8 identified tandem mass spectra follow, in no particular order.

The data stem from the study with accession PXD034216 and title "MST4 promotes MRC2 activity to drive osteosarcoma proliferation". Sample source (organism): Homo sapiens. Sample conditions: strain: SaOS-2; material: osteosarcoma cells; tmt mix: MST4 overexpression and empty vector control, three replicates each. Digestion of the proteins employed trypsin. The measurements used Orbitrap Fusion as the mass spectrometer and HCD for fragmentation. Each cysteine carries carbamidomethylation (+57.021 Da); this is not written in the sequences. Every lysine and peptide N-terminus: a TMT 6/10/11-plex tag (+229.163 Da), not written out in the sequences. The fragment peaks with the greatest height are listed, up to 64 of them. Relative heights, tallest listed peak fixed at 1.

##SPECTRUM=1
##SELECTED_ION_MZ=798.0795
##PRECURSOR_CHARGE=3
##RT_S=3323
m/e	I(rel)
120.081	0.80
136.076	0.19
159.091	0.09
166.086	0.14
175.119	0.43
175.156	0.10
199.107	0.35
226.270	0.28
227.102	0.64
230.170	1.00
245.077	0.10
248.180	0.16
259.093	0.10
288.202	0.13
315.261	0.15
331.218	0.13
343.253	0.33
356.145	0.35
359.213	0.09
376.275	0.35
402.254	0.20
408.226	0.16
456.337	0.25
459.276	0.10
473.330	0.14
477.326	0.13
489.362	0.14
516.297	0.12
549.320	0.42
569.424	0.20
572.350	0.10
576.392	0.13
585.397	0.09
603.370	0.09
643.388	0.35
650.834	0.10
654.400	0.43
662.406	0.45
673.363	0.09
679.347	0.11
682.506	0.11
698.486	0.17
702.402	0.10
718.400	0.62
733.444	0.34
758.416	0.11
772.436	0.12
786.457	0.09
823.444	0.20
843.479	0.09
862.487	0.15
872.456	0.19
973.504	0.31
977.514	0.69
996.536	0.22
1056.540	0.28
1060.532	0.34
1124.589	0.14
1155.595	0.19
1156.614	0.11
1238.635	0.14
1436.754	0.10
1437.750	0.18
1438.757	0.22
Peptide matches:
* M(+15.99)LLDPMGGIVM(+15.99)TNDGNAILR | 90%
Bonds covered: 9 of 19
Interpreted peaks:
- y1, 175.119
- intact tag, 230.170
- y2, 288.202
- b3, 603.370
- y6, 643.388
- b4-CH4SO, 654.400
- b4, 718.400
- y7, 758.416
- y8, 872.456
- y9, 973.504
- b8-CH4SO, 996.536
- y10-CH4SO, 1056.540
- b8, 1060.532
- b9-H2O, 1155.595

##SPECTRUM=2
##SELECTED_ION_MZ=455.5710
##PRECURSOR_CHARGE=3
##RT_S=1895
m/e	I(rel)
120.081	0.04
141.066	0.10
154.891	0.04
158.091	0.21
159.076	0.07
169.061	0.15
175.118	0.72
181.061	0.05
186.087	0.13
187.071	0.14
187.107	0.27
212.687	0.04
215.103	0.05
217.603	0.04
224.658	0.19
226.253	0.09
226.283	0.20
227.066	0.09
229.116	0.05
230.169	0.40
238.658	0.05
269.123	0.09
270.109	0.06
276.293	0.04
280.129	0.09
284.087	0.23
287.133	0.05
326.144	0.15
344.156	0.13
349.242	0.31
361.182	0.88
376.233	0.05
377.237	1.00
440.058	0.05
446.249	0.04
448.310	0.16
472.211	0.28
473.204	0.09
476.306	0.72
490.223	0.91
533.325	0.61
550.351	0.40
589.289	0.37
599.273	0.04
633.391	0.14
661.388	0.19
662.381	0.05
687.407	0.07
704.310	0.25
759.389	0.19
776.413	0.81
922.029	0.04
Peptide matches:
* FVGQDVEGER | 99%
Bonds covered: 8 of 9
Interpreted peaks:
- imm(F), 120.081
- y1-NH3, 158.091
- internal-EG-CO, 159.076
- internal-EG-H2O, 169.061
- y1, 175.118
- internal-GQ, 186.087
- internal-EG, 187.071
- internal-DV-CO, 187.107
- internal-DV, 215.103
- internal-VE, 229.116
- intact tag, 230.169
- y2-NH3, 287.133
- y3-NH3, 344.156
- a1, 349.242
- y3, 361.182
- b1, 377.237
- a2, 448.310
- y4-H2O, 472.211
- y4-NH3, 473.204
- b2, 476.306
- y4, 490.223
- b3, 533.325
- y5, 589.289
- a4, 633.391
- b4, 661.388
- y6, 704.310
- b5-NH3, 759.389
- b5, 776.413

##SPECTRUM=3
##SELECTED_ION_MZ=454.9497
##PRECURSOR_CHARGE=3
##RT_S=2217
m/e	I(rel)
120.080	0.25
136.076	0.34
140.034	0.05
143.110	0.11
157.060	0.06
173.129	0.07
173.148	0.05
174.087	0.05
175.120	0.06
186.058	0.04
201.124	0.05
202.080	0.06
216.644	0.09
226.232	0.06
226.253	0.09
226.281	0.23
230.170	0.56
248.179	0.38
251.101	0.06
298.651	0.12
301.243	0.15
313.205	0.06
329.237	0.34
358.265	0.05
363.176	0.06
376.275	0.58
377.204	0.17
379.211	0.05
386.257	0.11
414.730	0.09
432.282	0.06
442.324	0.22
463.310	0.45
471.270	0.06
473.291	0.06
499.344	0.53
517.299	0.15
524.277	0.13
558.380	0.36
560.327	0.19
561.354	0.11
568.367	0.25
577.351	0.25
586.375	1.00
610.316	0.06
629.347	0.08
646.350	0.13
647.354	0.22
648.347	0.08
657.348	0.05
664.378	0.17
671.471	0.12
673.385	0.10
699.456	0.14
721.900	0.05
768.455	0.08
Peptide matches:
* VIGSLSNSK | 99%
Bonds covered: 8 of 8
Interpreted peaks:
- internal-SL-CO, 173.129
- internal-SN-CO, 174.087
- internal-SL, 201.124
- internal-SN, 202.080
- intact tag, 230.170
- a1, 301.243
- b1, 329.237
- y1-H2O, 358.265
- y1, 376.275
- b2, 442.324
- y2, 463.310
- b3, 499.344
- a4, 558.380
- y3-NH3, 560.327
- b4-H2O, 568.367
- y3, 577.351
- b4, 586.375
- y4-NH3, 647.354
- y4, 664.378
- b5, 699.456

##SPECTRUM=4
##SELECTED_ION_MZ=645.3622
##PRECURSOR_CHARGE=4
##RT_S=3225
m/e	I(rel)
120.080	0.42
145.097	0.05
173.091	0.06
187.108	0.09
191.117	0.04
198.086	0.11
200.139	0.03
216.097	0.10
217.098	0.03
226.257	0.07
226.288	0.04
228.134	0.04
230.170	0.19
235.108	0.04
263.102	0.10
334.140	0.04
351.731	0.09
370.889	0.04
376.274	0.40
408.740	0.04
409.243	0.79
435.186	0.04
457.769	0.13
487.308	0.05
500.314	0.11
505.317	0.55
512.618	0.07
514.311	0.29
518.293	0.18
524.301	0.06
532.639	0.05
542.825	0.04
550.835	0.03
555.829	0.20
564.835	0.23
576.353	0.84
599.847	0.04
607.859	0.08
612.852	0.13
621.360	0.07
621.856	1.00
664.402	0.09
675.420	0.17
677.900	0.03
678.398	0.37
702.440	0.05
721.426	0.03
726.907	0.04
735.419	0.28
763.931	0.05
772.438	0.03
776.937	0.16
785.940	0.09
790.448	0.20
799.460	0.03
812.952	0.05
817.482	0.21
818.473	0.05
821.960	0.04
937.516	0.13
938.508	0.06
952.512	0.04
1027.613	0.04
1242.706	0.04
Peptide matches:
* KDDPLTNLNTAFDVAEK | 99%
Bonds covered: 15 of 16
Interpreted peaks:
- imm(F), 120.080
- internal-TA-CO, 145.097
- internal-TA, 173.091
- internal-TN-H2O, 198.086
- internal-NL-CO, 200.139
- internal-TN, 216.097
- internal-NL, 228.134
- intact tag, 230.170
- internal-FD-CO, 235.108
- internal-FD, 263.102
- internal-AFD, 334.140
- b2^2, 351.731
- y1, 376.274
- b3^2, 409.243
- internal-TAFD, 435.186
- b4^2, 457.769
- y2-H2O, 487.308
- y2, 505.317
- b5^2, 514.311
- b6-H2O^2, 555.829
- b6^2, 564.835
- y3, 576.353
- b7-H2O^2, 612.852
- b7^2, 621.856
- y4, 675.420
- b8^2, 678.398
- b9-NH3^2, 726.907
- b9^2, 735.419
- y5-H2O, 772.438
- b10-H2O^2, 776.937
- b10^2, 785.940
- y5, 790.448
- b11-NH3^2, 812.952
- b3, 817.482
- y6, 937.516
- b13^2, 952.512
- b5, 1027.613
- b7, 1242.706

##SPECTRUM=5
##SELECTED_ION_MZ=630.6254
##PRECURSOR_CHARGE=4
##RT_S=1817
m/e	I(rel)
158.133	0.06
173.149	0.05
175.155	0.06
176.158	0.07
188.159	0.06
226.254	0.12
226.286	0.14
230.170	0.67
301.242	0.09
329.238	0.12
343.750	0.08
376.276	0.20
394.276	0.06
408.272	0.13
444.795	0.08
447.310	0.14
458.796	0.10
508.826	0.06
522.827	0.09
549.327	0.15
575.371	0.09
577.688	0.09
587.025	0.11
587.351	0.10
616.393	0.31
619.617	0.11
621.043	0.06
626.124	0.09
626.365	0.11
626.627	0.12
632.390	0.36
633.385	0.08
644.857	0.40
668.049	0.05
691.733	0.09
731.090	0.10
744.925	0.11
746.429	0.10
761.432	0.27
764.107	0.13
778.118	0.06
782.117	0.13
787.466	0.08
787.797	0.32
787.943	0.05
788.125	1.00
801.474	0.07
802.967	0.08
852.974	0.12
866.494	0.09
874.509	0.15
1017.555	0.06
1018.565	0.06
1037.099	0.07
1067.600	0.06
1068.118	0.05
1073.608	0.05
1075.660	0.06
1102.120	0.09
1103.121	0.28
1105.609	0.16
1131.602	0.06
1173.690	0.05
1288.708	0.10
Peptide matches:
* VKETQEDKLEGGAAK | 99%
Bonds covered: 14 of 14
Interpreted peaks:
- intact tag, 230.170
- a1, 301.242
- b1, 329.238
- b2^2, 343.750
- y1, 376.276
- b3^2, 408.272
- y2, 447.310
- b4^2, 458.796
- b5^2, 522.827
- b8^3, 549.327
- y4, 575.371
- b9^3, 587.025
- b6^2, 587.351
- y8^2, 616.393
- p-H2O^4, 626.124
- p-NH3^4, 626.365
- y5, 632.390
- b7^2, 644.857
- b12^3, 668.049
- b13^3, 691.733
- y14^3, 731.090
- y6, 761.432
- y12^2, 852.974
- y7, 874.509
- b13^2, 1037.099
- b6, 1173.690
- b7, 1288.708

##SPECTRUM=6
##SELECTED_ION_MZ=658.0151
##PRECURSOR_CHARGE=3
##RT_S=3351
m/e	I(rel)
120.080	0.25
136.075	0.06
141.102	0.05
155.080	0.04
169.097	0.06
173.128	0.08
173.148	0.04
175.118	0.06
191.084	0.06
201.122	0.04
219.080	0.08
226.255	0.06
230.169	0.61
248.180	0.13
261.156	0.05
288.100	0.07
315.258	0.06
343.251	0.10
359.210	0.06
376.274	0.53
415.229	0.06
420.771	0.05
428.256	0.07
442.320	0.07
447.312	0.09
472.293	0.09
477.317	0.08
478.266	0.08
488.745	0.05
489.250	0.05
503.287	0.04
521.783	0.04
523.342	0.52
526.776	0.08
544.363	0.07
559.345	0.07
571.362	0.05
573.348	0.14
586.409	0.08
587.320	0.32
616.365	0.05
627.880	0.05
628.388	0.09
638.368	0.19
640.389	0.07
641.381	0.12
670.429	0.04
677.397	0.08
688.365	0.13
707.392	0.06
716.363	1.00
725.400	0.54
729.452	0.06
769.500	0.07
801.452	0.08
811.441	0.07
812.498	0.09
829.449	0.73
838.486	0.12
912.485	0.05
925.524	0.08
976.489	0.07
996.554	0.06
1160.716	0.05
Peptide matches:
* ELDELM(+15.99)ASLSDFK | 99%
Bonds covered: 12 of 12
Interpreted peaks:
- imm(F), 120.080
- internal-SL-CO, 173.128
- internal-M(+15.99)A-CO, 191.084
- internal-SL, 201.122
- internal-M(+15.99)A, 219.080
- intact tag, 230.169
- b1, 359.210
- y1, 376.274
- b2, 472.293
- y2, 523.342
- b3, 587.320
- y3, 638.368
- a4, 688.365
- y4-H2O, 707.392
- b4, 716.363
- y4, 725.400
- a5, 801.452
- b5-H2O, 811.441
- b5, 829.449
- y5, 838.486
- b6-CH4SO, 912.485
- y6, 925.524
- b6, 976.489
- y7, 996.554

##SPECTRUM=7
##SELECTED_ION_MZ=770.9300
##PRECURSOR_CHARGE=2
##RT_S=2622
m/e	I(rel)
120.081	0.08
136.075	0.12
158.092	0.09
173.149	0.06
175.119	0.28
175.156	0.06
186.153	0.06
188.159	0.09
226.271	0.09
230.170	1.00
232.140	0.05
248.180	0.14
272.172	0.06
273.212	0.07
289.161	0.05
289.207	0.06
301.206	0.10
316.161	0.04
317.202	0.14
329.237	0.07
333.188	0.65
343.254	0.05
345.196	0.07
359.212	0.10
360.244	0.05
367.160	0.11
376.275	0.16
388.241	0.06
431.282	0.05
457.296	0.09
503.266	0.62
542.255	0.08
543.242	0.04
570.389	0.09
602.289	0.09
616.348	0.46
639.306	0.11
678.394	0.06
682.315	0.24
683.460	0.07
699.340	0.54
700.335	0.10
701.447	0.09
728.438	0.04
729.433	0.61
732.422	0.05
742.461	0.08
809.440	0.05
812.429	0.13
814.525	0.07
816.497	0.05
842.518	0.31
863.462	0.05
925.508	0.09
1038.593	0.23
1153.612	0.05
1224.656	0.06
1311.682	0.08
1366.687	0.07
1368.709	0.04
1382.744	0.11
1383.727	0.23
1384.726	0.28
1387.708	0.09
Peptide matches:
* SADLLLPPGDTGR | 99%
Bonds covered: 10 of 12
Interpreted peaks:
- y1-NH3, 158.092
- y1, 175.119
- intact tag, 230.170
- y2, 232.140
- a1, 289.207
- y3-NH3, 316.161
- b1, 317.202
- y3, 333.188
- a2, 360.244
- internal-PPGD, 367.160
- b2, 388.241
- b3, 503.266
- y6, 602.289
- b4, 616.348
- y7-NH3, 682.315
- y7, 699.340
- b5, 729.433
- y8, 812.429
- a6, 814.525
- b6, 842.518
- y9, 925.508
- y10, 1038.593
- y11, 1153.612
- y12, 1224.656

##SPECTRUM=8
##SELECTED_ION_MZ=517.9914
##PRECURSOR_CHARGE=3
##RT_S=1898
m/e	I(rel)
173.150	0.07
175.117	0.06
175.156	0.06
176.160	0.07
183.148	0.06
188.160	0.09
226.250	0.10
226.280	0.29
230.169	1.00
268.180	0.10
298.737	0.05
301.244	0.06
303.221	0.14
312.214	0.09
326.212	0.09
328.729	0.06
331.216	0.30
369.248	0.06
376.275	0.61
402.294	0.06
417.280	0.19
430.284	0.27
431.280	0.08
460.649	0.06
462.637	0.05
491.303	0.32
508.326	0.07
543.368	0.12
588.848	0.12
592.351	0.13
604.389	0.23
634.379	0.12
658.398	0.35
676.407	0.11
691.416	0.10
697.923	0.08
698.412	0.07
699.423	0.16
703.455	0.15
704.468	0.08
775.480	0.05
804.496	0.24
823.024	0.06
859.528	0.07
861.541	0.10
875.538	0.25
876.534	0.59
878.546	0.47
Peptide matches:
* RPPAPLVTDK | 99%
Bonds covered: 6 of 9
Interpreted peaks:
- intact tag, 230.169
- b4^2, 326.212
- y1, 376.275
- b6^2, 431.280
- y2, 491.303
- b9^2, 588.848
- y3, 592.351
- b4-NH3, 634.379
- y4, 691.416
- y5, 804.496
- b6, 861.541